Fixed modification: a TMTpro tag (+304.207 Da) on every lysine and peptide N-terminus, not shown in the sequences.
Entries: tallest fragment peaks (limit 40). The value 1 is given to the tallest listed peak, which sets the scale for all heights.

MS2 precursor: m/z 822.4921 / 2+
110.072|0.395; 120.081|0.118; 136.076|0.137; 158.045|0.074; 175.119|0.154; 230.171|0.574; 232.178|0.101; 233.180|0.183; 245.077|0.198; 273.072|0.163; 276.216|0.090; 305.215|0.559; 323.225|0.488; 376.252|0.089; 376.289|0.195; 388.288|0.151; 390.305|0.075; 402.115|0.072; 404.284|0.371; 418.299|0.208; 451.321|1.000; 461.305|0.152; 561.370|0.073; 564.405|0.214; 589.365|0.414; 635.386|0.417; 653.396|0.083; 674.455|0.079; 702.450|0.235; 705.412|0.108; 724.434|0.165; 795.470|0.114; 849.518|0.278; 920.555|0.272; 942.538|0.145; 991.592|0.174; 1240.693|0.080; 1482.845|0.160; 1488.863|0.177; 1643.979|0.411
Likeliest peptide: VGQIFAAW[+15.9949]K
Estimated confidence: 45%
Lower-ranked matches: VGQLFAAW[+15.9949]K (prob. 45%)
Observed mass: 1642.970 Da
Ion assignments for the first candidate: 120.081 is immonium F, 305.215 is tag ion, 376.289 is a1, 404.284 is b1, 451.321 is y1, 461.305 is b2, 561.370 is a3, 589.365 is b3, 635.386 is y2-H2O, 653.396 is y2, 674.455 is a4, 702.450 is b4, 724.434 is y3, 795.470 is y4, 849.518 is b5, 920.555 is b6, 942.538 is y5, 991.592 is b7, 1240.693 is y8, 1643.979 is parent

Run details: Sample origin: Homo sapiens. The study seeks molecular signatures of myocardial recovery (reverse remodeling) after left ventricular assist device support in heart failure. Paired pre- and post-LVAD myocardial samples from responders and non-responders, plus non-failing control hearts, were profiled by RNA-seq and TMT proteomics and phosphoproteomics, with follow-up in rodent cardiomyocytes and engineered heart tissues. The digestion used trypsin. Acquired on Q Exactive HF-X. These are deconvoluted peaks, so an ion of higher charge, the precursor included, can appear at its 1+ m/z.